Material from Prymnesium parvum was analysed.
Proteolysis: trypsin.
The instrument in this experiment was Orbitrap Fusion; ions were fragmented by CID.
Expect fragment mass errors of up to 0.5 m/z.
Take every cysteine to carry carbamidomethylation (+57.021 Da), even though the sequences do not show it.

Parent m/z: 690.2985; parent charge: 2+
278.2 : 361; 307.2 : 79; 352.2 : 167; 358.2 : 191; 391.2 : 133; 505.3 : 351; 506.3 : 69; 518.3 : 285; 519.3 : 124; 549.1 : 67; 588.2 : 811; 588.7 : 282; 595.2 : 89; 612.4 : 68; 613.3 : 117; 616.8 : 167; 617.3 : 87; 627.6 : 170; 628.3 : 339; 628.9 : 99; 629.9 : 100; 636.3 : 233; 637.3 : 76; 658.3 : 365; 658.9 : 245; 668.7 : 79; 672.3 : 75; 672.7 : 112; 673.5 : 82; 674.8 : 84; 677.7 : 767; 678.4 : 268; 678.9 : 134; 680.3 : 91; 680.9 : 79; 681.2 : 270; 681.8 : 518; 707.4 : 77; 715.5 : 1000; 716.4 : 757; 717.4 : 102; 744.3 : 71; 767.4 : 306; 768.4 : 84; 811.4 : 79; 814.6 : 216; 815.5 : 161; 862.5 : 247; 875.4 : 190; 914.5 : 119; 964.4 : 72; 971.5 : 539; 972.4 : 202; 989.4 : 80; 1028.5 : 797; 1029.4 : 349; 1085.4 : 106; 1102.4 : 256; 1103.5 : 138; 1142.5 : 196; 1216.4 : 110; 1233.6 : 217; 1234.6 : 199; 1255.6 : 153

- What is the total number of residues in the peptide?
  Number of residues: 12.

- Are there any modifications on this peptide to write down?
  Yes, list oxidation on M6.

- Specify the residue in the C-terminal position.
  K (lysine).

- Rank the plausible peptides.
  FGFGGM[Oxidation]MMNIMK
Reliability: 99%

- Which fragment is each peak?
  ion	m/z
y2 +MK	278.2
y4 +NI	505.3
y5 +M	636.3
y6 +M	767.4
y7 +M[Oxidation]	914.5
y8 +G	971.5
y9 +G	1028.5
y10^2 +F	588.2
y11^2 +G	616.8
b3 +FGF	352.2
b6 +GGM[Oxidation]	613.3
b7 +M	744.3
b8 +M	875.4
b9 +N	989.4
b10 +I	1102.4
b11 +M	1233.6
b6-H2O	595.2
b10-NH3	1085.4
b11-NH3	1216.4
y3 or b4-H2O	391.2
parent-H2O^2	681.2
y4+i	506.3
y5+i	637.3
y6+i	768.4
y8+i	972.4
y9+i	1029.4
b10+i	1103.5
b11+i	1234.6

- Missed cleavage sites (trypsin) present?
  Count: 0.